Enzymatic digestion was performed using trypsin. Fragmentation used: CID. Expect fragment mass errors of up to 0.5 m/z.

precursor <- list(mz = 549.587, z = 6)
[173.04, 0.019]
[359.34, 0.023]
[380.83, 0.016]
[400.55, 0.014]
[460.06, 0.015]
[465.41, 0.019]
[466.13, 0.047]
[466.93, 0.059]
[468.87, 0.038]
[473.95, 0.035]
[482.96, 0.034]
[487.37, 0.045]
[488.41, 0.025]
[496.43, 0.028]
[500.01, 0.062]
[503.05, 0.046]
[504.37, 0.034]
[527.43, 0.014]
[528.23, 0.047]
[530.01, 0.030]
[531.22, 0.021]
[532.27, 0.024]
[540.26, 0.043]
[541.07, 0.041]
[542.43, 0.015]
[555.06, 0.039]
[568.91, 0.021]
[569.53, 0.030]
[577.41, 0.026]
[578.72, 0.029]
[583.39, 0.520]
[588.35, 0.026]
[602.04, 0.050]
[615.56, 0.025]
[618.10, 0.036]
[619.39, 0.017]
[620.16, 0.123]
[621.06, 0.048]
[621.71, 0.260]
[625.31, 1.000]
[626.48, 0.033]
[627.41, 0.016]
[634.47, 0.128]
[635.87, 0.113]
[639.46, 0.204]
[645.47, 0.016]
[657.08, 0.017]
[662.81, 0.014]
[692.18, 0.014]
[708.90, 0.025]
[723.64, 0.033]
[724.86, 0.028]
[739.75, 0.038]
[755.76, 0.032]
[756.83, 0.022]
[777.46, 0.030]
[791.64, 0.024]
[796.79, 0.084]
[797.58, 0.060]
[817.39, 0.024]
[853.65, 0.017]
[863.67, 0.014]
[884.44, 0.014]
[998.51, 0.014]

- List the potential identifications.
  TADKDNDGFLTKEEFADFLHPEEAEHMR, probability 99%

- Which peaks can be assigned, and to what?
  [(620.16, "y15+++"), (817.39, "b8")]

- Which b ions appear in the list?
  b8.